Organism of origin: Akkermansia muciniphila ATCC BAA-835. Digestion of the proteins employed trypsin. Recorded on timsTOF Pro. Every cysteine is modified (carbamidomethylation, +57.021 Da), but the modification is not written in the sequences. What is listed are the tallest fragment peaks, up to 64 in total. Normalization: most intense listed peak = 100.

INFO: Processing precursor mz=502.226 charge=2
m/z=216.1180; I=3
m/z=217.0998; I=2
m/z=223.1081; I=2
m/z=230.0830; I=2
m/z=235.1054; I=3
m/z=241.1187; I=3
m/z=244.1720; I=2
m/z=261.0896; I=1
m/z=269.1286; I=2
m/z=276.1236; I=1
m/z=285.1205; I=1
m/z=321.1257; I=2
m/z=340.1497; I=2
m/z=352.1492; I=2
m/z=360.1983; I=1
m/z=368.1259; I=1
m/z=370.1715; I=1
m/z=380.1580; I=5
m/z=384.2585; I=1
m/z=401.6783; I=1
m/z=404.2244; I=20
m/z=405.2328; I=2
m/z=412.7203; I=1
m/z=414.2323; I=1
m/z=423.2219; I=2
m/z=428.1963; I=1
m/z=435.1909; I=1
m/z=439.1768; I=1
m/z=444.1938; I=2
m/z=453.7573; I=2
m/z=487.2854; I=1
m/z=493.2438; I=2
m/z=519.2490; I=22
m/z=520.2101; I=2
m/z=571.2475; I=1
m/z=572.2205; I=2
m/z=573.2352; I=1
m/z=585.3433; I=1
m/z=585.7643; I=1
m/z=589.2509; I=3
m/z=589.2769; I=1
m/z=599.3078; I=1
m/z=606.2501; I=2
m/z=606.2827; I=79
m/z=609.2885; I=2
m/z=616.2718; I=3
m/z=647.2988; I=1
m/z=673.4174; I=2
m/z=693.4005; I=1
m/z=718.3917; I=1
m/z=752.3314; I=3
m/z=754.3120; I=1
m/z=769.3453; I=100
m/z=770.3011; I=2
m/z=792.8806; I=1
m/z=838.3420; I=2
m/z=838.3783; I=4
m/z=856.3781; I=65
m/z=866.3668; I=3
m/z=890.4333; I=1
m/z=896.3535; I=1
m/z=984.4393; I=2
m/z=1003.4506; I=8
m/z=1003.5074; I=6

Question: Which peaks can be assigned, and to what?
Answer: 217.0998 -> b_2-H2O, 235.1054 -> b_2, 370.1715 -> a_3, 380.1580 -> b_3-H2O, 404.2244 -> y_3, 519.2490 -> y_4, 589.2509 -> y_5-NH3, 606.2827 -> y_5, 769.3453 -> y_6, 856.3781 -> y_7, 1003.4506 -> prec

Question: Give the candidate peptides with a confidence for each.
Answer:
1. FSYSDTQR - 99%

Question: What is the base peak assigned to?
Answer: mz=769.3453; ion=y_6; description=the last 6 residues (YSDTQR), charge 1+

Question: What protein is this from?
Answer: Catalase (Amuc_2070, B2UPA8), residues 411 to 418.